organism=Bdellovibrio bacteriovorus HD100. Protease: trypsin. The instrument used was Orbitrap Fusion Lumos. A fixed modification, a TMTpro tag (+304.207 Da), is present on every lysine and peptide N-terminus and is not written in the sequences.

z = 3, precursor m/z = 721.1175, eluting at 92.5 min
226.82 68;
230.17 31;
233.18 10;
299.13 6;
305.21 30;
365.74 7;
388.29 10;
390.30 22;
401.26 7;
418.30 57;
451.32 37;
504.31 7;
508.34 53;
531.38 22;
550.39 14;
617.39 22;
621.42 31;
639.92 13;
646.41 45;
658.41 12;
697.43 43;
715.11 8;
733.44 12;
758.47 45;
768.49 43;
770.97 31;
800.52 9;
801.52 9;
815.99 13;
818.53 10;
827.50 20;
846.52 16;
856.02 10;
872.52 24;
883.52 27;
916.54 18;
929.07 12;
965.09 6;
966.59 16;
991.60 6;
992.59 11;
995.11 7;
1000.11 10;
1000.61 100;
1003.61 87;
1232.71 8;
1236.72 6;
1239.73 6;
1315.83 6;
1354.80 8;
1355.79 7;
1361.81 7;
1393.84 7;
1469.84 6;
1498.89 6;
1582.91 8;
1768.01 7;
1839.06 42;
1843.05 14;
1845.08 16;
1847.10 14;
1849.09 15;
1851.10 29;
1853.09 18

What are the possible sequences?
ILDSIKDFLGK
Probability: 99%

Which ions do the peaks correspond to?
tag ion 305.21, a1 390.30, b1 418.30, y1 451.32, y2 508.34, b2 531.38, y3 621.42, b6^2+ 639.92, b3 646.41, y6^2+ 658.41, b7^2+ 697.43, precursor-H2O^3+ 715.11, b4 733.44, y8^2+ 758.47, y4 768.49, b8^2+ 770.97, y9^2+ 815.99, a5 818.53, b9^2+ 827.50, b5 846.52, b10^2+ 856.02, y10^2+ 872.52, y5 883.52, y6 1315.83, b7 1393.84

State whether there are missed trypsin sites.
Missed cleavage count: 1; located after K6.

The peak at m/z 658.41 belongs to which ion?
m/z 658.41 is due to y6^2+, that is, the last 6 residues (KDFLGK), charge 2+.

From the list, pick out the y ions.
y1, y2, y3, y4, y5, y6, y8, y9 and y10.